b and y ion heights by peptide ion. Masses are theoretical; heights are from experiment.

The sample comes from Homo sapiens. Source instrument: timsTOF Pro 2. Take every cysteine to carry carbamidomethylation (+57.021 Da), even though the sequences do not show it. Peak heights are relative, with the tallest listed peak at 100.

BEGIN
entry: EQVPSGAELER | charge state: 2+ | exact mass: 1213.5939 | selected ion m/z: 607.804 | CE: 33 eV
258.108 [25] = b2,
357.177 [38] = b3,
546.288 [31] = y4,
674.347 [24] = y6,
761.379 [26] = y7,
858.432 [100] = y8,
957.500 [13] = y9
END

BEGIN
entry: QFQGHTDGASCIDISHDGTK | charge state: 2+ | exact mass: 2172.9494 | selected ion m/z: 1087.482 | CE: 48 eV
557.268 [74] = y5,
598.273 [56] = b5,
757.384 [45] = y7,
814.348 [8] = b7,
985.495 [100] = y9,
1232.558 [18] = y11
END

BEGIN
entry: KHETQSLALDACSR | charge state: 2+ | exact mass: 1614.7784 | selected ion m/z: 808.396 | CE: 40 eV
266.161 [73] = b2,
395.204 [70] = b3,
493.219 [58] = y4,
496.251 [55] = b4,
711.342 [21] = b6,
721.330 [32] = y6,
792.367 [53] = y7,
824.426 [45] = b7,
905.451 [74] = y8,
1008.547 [100] = b9,
1120.542 [39] = y10,
1123.574 [31] = b10,
1194.611 [43] = b11,
1221.589 [41] = y11,
1350.632 [42] = y12
END

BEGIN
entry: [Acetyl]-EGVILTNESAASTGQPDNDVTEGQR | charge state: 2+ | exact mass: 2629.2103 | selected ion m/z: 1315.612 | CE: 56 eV
489.242 [49] = y4,
590.289 [76] = y5,
689.358 [42] = y6,
918.428 [38] = y8,
1033.454 [21] = y9,
1130.507 [51] = y10,
1315.587 [100] = y12,
1315.638 [52] = b13,
1500.718 [37] = b15
END

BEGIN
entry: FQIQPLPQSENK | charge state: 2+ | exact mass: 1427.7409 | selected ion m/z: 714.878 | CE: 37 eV
276.134 [100] = b2,
389.218 [53] = b3,
517.277 [75] = b4,
605.289 [38] = y5,
702.342 [72] = y6,
727.414 [79] = b6,
912.479 [61] = y8,
952.525 [15] = b8,
1040.537 [45] = y9
END

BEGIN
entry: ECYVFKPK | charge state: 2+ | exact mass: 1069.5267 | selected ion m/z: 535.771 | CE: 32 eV
244.166 [30] = y2,
290.081 [29] = b2,
372.261 [81] = y3,
453.144 [24] = b3,
519.329 [70] = y4,
618.397 [100] = y5,
781.461 [51] = y6,
924.428 [25] = b7
END

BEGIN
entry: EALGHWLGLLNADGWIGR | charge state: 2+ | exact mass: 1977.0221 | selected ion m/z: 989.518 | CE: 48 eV
508.251 [83] = b5,
531.304 [17] = y4,
588.325 [88] = y5,
694.331 [100] = b6,
703.352 [58] = y6,
774.389 [54] = y7,
807.415 [52] = b7,
864.436 [46] = b8,
888.432 [53] = y8,
977.520 [66] = b9,
1001.516 [46] = y9,
1090.604 [38] = b10,
1171.622 [51] = y11,
1284.706 [37] = y12,
1470.785 [54] = y13
END

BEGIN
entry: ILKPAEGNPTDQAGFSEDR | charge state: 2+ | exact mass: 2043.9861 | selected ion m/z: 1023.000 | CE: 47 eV
652.403 [67] = b6,
710.310 [38] = y6,
781.348 [68] = y7,
823.467 [84] = b8,
909.406 [100] = y8,
1021.568 [81] = b10,
1024.433 [71] = y9,
1125.481 [53] = y10,
1690.730 [45] = y16
END

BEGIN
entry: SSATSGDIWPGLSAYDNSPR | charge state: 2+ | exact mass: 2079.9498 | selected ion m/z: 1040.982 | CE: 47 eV
473.247 [66] = y4,
491.210 [42] = b6,
588.274 [19] = y5,
606.237 [100] = b7,
719.321 [94] = b8,
751.337 [57] = y6,
822.374 [40] = y7,
905.400 [47] = b9,
909.406 [55] = y8,
1002.453 [36] = b10,
1022.490 [30] = y9,
1079.512 [47] = y10,
1172.558 [49] = b12,
1176.564 [28] = y11,
1362.644 [57] = y12
END

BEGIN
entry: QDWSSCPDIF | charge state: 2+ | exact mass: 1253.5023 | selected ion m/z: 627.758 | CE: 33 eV
394.197 [53] = y3,
430.172 [61] = b3,
517.204 [27] = b4,
604.236 [50] = b5,
764.267 [100] = b6,
976.346 [56] = b8
END

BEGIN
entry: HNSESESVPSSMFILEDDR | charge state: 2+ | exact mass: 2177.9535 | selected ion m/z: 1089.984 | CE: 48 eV
339.141 [59] = b3,
555.216 [100] = b5,
647.299 [62] = y5,
684.258 [29] = b6,
760.384 [69] = y6,
771.290 [56] = b7,
870.359 [64] = b8,
907.452 [26] = y7,
1309.609 [41] = y11,
1419.584 [39] = b13
END

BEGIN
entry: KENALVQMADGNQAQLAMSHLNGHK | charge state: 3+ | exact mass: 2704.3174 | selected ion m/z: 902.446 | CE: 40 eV
392.222 [59] = b7²⁺,
443.225 [38] = b4,
556.309 [65] = b5,
636.306 [36] = b12²⁺,
653.838 [42] = y12²⁺,
655.377 [22] = b6,
700.335 [36] = b13²⁺,
705.379 [37] = y6,
774.889 [56] = y14²⁺,
783.436 [12] = b7,
792.411 [16] = y7,
799.883 [46] = b15²⁺,
896.431 [100] = y17²⁺,
923.452 [28] = y8,
985.514 [43] = b9,
994.489 [31] = y9,
1107.573 [21] = y10,
1211.584 [31] = b23²⁺,
1224.597 [31] = y23²⁺,
1271.605 [29] = b12,
1306.668 [8] = y12
END

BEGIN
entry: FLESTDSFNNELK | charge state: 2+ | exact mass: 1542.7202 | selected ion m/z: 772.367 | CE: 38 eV
260.197 [44] = y2,
261.160 [46] = b2,
389.239 [60] = y3,
390.202 [99] = b3,
477.234 [57] = b4,
503.282 [72] = y4,
617.325 [52] = y5,
693.309 [62] = b6,
764.394 [25] = y6,
780.341 [21] = b7,
851.426 [60] = y7,
966.453 [85] = y8,
1067.500 [100] = y9,
1154.532 [55] = y10,
1283.575 [24] = y11,
1284.538 [21] = b11
END